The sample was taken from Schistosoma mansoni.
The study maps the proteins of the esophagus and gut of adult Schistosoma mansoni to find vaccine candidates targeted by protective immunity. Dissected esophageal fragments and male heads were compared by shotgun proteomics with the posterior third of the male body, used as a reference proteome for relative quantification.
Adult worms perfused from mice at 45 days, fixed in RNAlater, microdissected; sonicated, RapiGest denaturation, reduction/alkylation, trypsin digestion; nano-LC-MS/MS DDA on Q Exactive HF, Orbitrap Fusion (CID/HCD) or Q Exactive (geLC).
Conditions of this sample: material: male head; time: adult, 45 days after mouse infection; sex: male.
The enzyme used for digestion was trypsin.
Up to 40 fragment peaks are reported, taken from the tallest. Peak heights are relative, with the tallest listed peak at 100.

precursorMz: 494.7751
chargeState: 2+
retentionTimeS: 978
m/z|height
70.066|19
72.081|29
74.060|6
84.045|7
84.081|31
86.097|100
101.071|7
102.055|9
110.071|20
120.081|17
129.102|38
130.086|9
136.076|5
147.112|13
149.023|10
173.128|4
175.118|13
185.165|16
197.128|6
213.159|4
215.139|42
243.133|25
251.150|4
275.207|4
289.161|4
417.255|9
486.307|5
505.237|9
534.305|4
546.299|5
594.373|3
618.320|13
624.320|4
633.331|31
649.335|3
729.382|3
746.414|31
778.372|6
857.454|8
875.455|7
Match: LELSENRK
Confidence in the match: 0.99
Elemental formula: C41H73N13O15 | Calculated mass: 987.5349 Da | Mass error: +0.7 ppm | Observed mass: 987.536 Da
Explained peaks: 84.045 (E-H2O immonium) | 84.081 (K-NH3 immonium) | 86.097 (L/I immonium) | 102.055 (E immonium) | 129.102 (y(1)-H2O) | 130.086 (y(1)-NH3) | 147.112 (y(1)) | 215.139 (a(2)) | 243.133 (b(2)) | 417.255 (y(3)) | 546.299 (y(4)) | 633.331 (y(5)) | 729.382 (y(6)-NH3) | 746.414 (y(6)) | 875.455 (y(7))